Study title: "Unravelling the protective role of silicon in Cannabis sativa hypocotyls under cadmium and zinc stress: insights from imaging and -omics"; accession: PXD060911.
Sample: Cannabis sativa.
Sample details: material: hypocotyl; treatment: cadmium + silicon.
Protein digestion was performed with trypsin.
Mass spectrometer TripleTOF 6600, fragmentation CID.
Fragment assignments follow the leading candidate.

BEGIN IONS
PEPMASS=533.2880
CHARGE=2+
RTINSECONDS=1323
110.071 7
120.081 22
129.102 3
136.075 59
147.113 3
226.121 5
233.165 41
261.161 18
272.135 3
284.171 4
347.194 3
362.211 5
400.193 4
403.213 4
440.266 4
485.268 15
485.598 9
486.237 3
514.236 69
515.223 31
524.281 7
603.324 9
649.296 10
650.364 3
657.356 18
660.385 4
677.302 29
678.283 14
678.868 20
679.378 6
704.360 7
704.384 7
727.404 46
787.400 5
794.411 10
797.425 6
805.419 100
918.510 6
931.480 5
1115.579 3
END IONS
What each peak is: imm(H) = 110.071 | imm(F) = 120.081 | y1-H2O = 129.102 | imm(Y) = 136.075 | y1 = 147.113 | a2 = 233.165 | b2 = 261.161 | y2 = 284.171 | b3 = 362.211 | y7^2 = 403.213 | y4 = 440.266 | precursor-H2O^2 = 524.281 | y5 = 603.324 | y6 = 704.384 | y7-H2O = 787.400 | y7 = 805.419 | y8 = 918.510
Candidate sequences: {"FLTTYGVHK": "good, 90%"}
PTMs: none; Chemical formula: C51H76N12O13; Theoretical neutral mass: 1064.5655 Da; Share of listed intensity explained: 48%; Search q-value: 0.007; Order taken from the database: G6-V7